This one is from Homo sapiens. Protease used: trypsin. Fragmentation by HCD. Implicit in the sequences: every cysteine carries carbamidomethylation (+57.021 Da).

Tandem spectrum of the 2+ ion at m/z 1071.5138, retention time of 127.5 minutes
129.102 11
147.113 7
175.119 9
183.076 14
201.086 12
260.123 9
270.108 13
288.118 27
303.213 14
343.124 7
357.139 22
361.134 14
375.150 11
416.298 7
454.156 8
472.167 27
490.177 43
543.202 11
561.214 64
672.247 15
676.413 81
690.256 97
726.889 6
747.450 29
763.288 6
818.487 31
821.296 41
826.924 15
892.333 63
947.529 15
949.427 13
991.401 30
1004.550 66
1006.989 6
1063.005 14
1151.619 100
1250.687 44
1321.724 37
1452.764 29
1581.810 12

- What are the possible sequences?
  (+42.01)-SASSDAEMAVFGEAAPYLRK (0.99)

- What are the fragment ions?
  {"147.113": "y1", "303.213": "y2", "416.298": "y3", "676.413": "y5", "747.450": "y6", "818.487": "y7", "947.529": "y8", "1004.550": "y9", "1151.619": "y10", "1250.687": "y11", "1321.724": "y12", "1452.764": "y13", "726.889": "y13^2+", "1581.810": "y14", "826.924": "y15^2+", "1006.989": "y19^2+", "201.086": "b2", "288.118": "b3", "375.150": "b4", "490.177": "b5", "561.214": "b6", "690.256": "b7", "821.296": "b8", "892.333": "b9", "991.401": "b10", "129.102": "y1-H2O", "183.076": "b2-H2O", "270.108": "b3-H2O", "357.139": "b4-H2O", "472.167": "b5-H2O", "543.202": "b6-H2O", "672.247": "b7-H2O", "260.123": "a3", "1063.005": "parent-NH3^2+", "361.134": "ASSD internal"}

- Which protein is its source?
  Myosin-8 (MYH8, P13535), residues 2 to 21.

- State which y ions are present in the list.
  y1, y2, y3, y5, y6, y7, y8, y9, y10, y11, y12, y13, y14, y15 and y19.

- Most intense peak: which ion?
  mz=1151.619; ion=y10; description=the last 10 residues (FGEAAPYLRK), charge 1+

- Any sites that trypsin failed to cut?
  Missed cleavages: 1; C-terminal to R19.